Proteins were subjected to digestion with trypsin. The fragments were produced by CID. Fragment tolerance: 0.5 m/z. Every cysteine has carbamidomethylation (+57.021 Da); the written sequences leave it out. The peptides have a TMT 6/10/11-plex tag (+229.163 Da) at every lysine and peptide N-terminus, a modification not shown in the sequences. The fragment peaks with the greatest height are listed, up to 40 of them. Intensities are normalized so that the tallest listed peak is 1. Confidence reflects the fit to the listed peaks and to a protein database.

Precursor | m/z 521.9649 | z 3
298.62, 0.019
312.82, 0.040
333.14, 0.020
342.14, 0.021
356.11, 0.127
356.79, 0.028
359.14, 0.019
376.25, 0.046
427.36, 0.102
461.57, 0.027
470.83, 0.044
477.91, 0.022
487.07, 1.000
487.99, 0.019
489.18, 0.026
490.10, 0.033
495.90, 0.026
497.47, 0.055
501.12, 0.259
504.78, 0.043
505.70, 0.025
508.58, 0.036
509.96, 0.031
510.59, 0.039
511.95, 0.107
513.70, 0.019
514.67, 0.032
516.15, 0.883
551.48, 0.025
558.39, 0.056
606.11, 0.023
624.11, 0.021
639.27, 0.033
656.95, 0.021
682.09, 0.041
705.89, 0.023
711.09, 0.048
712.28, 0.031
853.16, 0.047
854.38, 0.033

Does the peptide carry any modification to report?
No.

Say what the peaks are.
* 853.16 = y8
* 427.36 = y8^2
* 487.07 = b3
* 624.11 = b4
* 711.09 = b5
* 356.11 = b5^2
* 490.10 = b8^2
* 606.11 = b4-18
* 516.15 = prec-18^3
* 487.99 = b3 13C

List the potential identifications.
VGTHSPNGLLSPR (90%)

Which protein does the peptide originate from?
Palmitoyl thioesterase CPT1C (Cpt1c, Q8BGD5), residues 343 to 355.

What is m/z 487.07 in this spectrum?
You are looking at b3 at m/z 487.07, which corresponds to the first 3 residues (VGT), charge 1+.

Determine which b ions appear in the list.
b3, b4, b5 and b8.

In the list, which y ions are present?
y8.